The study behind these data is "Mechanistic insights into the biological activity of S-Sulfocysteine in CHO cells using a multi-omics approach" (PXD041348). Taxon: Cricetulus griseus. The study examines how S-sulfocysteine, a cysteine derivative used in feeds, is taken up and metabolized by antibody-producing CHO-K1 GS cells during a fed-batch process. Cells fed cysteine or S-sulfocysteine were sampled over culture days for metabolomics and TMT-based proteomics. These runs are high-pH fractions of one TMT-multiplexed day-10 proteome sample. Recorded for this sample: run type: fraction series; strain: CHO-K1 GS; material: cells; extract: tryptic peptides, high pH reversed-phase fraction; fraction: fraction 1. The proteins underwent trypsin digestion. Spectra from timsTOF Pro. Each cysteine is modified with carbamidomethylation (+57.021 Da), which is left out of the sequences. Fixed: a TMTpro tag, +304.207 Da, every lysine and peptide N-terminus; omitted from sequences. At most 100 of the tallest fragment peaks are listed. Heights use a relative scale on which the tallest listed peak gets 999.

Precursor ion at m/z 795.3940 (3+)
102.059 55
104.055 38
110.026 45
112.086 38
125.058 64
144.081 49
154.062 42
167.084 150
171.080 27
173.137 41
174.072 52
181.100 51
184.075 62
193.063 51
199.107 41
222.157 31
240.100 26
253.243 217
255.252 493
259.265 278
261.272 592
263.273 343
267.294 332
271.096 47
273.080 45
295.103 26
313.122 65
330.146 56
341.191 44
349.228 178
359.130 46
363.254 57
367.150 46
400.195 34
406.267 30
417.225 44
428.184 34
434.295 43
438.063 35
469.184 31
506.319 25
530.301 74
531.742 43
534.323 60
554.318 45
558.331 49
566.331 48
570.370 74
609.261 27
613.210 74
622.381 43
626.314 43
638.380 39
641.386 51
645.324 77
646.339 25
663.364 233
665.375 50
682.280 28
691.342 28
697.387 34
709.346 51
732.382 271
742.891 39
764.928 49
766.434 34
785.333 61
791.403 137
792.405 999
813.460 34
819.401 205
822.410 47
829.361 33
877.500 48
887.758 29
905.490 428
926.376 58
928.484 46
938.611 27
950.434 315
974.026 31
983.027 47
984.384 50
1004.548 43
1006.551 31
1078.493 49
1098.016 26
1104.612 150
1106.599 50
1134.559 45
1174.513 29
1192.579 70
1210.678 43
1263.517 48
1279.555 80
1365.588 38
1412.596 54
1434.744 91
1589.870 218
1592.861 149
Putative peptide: TQEELVTSNQMSSDLNQR
Assignment confidence: firm, 99%
Modified residues: only the fixed ones
Formula: C90[13C]7H163N27[15N]2O38S
Precursor mass error: -0.4 ppm
Cleavages seen: 13 of 17
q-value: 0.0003
Neutral mass: 2383.160 Da
Order not shown by the fragments: S8-N9, N16-R18
Peaks accounted for: 417.225 = y3, 530.301 = y4, 645.324 = y5, 819.401 = y7, 950.434 = y8, 1078.493 = y9, 1279.555 = y11, 406.267 = b1, 534.323 = b2, 663.364 = b3, 792.405 = b4, 905.490 = b5, 1004.548 = b6, 1434.744 = b10, 400.195 = y3-NH3, 1174.513 = y10-H2O, 646.339 = b3-NH3, 506.319 = a2, 877.500 = a5, 104.055 = immonium M, 112.086 = immonium R-NH3